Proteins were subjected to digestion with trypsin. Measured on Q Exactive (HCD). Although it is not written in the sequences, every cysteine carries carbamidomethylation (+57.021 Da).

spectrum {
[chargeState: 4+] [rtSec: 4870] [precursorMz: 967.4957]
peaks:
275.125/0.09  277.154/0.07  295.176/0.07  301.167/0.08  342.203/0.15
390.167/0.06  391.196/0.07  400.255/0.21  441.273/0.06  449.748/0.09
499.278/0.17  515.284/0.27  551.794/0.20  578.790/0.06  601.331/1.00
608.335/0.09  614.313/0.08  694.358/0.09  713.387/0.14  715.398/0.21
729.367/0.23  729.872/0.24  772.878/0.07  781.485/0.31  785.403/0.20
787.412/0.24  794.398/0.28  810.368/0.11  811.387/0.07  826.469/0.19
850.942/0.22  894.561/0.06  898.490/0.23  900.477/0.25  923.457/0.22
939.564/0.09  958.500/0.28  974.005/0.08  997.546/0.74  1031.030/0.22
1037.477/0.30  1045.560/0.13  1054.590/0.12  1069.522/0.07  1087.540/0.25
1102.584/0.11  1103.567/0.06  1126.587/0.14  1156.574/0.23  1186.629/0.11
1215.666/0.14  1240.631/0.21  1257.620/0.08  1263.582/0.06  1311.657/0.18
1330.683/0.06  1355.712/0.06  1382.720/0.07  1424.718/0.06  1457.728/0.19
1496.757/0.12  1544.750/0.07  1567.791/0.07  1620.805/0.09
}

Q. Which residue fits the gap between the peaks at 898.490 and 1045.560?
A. Gap 147.070: phenylalanine (F), residue mass 147.068.

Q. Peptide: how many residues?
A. Residues: 37.

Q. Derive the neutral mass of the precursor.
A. Evaluating 4 × (m/z − 1.00728) gives 3865.954 Da.

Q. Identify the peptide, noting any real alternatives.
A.
#1 HHPVNSLIFGLN[Deamidated]GAEIVFNPAAAGGAANEPLWPIESR 0.98

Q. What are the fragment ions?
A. 391.196: y3 +ESR; 601.331: y5 +PI; 301.167: y5(2+); 787.412: y6 +W; 997.546: y8 +PL; 499.278: y8(2+); 1126.587: y9 +E; 1240.631: y10 +N; 1311.657: y11 +A; 1382.720: y12 +A; 1496.757: y14 +GG; 1567.791: y15 +A; 275.125: b2 +HH; 785.403: b7; 898.490: b8 +I; 449.748: b8(2+); 1045.560: b9 +F; 1102.584: b10 +G; 551.794: b10(2+); 1215.666: b11 +L; 608.335: b11(2+); 1330.683: b12 +N[Deamidated]; 694.358: b13(2+) +G; 729.872: b14(2+) +A; 794.398: b15(2+) +E; 850.942: b16(2+) +I; 974.005: b18(2+) +VF; 1031.030: b19(2+) +N; 1620.805: y16-H2O; 342.203: internal EIV

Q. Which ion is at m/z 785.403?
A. mz=785.403; ion=b7; description=the first 7 residues (HHPVNSL), charge 1+

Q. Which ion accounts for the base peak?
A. Peak at m/z 601.331, assigned y5: the last 5 residues (PIESR), charge 1+.

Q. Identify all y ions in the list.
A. y3, y5, y6, y8, y9, y10, y11, y12, y14 and y15.